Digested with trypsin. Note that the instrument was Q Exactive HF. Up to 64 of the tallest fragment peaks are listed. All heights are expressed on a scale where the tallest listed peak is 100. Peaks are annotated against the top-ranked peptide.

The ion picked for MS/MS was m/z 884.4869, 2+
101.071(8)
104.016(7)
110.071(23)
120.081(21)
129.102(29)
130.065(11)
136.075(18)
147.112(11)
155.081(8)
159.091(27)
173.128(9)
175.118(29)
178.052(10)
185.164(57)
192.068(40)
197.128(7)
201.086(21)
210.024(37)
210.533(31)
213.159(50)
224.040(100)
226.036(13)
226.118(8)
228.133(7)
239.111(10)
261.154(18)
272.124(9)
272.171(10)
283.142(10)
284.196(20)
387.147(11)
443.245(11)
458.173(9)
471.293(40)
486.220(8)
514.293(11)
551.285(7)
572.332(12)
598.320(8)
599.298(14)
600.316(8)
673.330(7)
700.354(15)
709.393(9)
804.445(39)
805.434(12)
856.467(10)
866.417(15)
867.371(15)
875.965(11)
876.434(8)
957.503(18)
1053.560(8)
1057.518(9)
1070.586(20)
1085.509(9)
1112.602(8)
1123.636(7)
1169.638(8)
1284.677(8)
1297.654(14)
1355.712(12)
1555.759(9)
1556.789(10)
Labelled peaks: 110.071 (imm H) | 120.081 (imm F) | 129.102 (y1-H2O) | 147.112 (y1) | 185.164 (a2) | 213.159 (b2) | 261.154 (y2) | 272.124 (internal-AEA) | 284.196 (b3) | 387.147 (internal-AEAD) | 471.293 (y4) | 572.332 (y5) | 599.298 (b6) | 709.393 (y6) | 856.467 (y7) | 875.965 (prec-NH3 2+) | 957.503 (y8) | 1053.560 (y9-NH3) | 1070.586 (y9) | 1169.638 (y10) | 1284.677 (y11) | 1297.654 (b12) | 1355.712 (y12)
Matches:
1. LVAEADVLTFHTPLNK 0.99
Calculated monoisotopic mass: 1766.9567 Da
Precursor error: +1.4 ppm
Matched intensity: 40%
Cleavages seen: 13 of 15
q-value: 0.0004
Measured neutral mass: 1766.959 Da